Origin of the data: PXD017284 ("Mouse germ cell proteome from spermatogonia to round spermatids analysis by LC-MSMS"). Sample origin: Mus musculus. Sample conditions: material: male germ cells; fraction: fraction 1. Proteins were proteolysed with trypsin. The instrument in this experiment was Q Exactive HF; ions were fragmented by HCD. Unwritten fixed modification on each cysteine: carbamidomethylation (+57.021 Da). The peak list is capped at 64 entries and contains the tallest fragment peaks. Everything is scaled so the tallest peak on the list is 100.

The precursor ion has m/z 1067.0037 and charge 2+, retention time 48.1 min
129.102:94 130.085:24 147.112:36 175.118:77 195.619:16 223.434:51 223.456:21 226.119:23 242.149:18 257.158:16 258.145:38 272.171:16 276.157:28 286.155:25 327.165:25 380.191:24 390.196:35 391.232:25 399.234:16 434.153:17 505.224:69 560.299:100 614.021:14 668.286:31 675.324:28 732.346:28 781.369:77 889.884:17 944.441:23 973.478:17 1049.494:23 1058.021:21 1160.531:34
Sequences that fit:
1) ATATALDHYSELQGN(deam)GLNEK: fairly confident
Modified residues: deamidation on N15
Chemical formula: C90H141N25O35
Mass error: -4.4 ppm
Intensity explained: 57%
Backbone bonds with an ion: 9 of 19
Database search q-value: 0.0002
Measured neutral mass: 2131.993 Da
Order taken from the database: A1-H8, S10-E11, L12-Q13, G16-L17
Interpreted peaks:
m/z 560.299: y5+
m/z 129.102: y1-H2O+
m/z 781.369: b8+
m/z 258.145: y2-H2O+
m/z 147.112: y1+
m/z 390.196: y3+
m/z 1160.531: b11+
m/z 276.157: y2+
m/z 732.346: y7+
m/z 675.324: y6+
m/z 327.165: b4-H2O+
m/z 130.085: y1-NH3+
m/z 226.119: b3-H2O+
m/z 944.441: b9+
m/z 242.149: LQ internal
m/z 973.478: y9+